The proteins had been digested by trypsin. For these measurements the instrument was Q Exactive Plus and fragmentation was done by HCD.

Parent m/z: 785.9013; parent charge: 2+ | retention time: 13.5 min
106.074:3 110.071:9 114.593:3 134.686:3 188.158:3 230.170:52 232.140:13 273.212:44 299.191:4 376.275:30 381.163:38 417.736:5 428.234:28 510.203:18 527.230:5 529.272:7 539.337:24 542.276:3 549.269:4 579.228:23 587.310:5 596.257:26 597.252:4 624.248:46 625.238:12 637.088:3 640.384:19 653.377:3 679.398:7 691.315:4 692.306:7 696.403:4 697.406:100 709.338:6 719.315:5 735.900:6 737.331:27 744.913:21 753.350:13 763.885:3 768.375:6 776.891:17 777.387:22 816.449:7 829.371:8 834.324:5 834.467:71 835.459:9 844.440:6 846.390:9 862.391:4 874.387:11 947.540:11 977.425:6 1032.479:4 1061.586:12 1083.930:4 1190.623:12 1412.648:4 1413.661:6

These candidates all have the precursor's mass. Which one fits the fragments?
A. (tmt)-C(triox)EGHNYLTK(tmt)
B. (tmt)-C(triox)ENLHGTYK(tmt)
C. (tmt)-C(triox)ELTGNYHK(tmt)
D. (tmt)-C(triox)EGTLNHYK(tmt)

(tmt)-C(triox)ENLHGTYK(tmt), labeled B. Matched b and y ions per candidate: 5 for A, 14 for B, 5 for C and 7 for D.

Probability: 0.90
Explained peaks: imm. H 110.071, whole tag 230.170, y1 376.275, b1 381.163, y5(2+) 417.736, b2 510.203, y2 539.337, y8-NH3(2+) 587.310, a3 596.257, b3 624.248, y3 640.384, y4-H2O 679.398, y4 697.406, a4 709.338, b4-H2O 719.315, b4 737.331, precursor-H2O(2+) 776.891, precursor-NH3(2+) 777.387, y5-H2O 816.449, y5 834.467, a5 846.390, b5 874.387, y6 947.540, y7 1061.586, y8 1190.623